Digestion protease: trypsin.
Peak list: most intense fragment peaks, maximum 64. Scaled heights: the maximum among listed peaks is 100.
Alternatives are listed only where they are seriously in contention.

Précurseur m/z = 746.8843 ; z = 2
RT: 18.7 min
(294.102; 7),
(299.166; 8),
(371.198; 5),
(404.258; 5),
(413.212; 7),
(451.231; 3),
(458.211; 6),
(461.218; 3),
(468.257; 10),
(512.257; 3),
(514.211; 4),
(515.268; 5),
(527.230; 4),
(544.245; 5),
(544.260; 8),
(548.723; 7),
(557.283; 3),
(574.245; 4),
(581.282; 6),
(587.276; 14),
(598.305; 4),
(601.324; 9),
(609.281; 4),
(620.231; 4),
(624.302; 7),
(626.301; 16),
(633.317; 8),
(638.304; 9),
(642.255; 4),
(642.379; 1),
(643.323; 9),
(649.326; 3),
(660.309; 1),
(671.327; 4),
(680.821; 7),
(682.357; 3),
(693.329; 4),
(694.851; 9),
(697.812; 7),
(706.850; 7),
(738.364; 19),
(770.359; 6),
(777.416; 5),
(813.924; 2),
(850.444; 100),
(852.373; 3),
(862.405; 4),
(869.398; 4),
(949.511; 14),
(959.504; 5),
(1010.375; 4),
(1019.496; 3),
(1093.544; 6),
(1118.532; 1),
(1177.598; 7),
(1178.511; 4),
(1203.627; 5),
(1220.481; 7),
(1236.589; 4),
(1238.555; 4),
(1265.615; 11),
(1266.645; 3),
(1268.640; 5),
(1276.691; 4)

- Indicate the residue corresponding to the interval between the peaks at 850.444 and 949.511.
  The two peaks differ by 99.067; this matches valine (V), residue mass 99.068.

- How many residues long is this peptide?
  13 residues long.

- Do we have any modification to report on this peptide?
  No, none to report.

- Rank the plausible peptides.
  - NIANMVPAYDKTR (confidence 99%)

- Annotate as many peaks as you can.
  299.166: b3, 404.258: y3, 413.212: b4, 527.230: b5-NH3, 544.260: b5, 624.302: y11-H2O++, 626.301: b6-NH3, 633.317: y11++, 643.323: b6, 682.357: y5, 738.364: parent-NH3++, 850.444: y7, 949.511: y8, 1265.615: y11

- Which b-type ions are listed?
  b3, b4, b5 and b6.

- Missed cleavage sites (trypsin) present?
  Yes; the enzyme missed 1, after K11.

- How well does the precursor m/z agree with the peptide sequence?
  Error +2.4 ppm vs. calculated m/z 746.8825.